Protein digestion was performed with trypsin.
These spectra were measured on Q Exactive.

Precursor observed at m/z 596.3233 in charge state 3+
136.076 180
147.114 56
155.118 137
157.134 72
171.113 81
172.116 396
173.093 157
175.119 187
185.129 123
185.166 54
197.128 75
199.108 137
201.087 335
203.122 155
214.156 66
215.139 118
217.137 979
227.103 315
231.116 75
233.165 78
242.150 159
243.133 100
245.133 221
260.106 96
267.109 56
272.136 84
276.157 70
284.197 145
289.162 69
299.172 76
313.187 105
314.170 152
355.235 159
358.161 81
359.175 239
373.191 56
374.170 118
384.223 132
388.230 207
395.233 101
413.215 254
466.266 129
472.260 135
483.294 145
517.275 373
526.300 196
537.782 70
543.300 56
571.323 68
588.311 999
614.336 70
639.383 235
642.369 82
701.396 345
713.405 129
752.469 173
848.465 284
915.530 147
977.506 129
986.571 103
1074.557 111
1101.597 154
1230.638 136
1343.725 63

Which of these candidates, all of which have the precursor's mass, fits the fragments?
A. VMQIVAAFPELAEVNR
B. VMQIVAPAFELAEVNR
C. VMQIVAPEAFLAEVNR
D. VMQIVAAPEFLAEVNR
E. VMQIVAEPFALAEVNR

Chosen: D (VMQIVAAPEFLAEVNR). Matched fragment ions of the b and y series: 14 for A, 12 for B, 12 for C, 16 for D and 11 for E.

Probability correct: 0.99
Identified fragments:
- y1, 175.12
- a2, 203.12
- b2, 231.12
- internal VAA, 242.15
- y2-NH3, 272.14
- internal IVA, 284.20
- y2, 289.16
- internal LAE, 314.17
- internal IVAA, 355.24
- b3, 359.18
- internal MQI, 373.19
- internal PEF, 374.17
- y3, 388.23
- b4, 472.26
- y4, 517.28
- y9 2+, 537.78
- b5, 571.32
- y5, 588.31
- b6, 642.37
- y6, 701.40
- b7, 713.41
- y7, 848.47
- y8, 977.51
- y9, 1074.56
Likely also present: MIAELEDAYILLHEK (3+, m/z 596.65): y1 147.11, b2 245.13, y2 276.16, y3 413.22, y4 526.30, y5 639.38, y6 752.47, y7 915.53, y8 986.57, y9 1101.60, y10 1230.64, y11 1343.73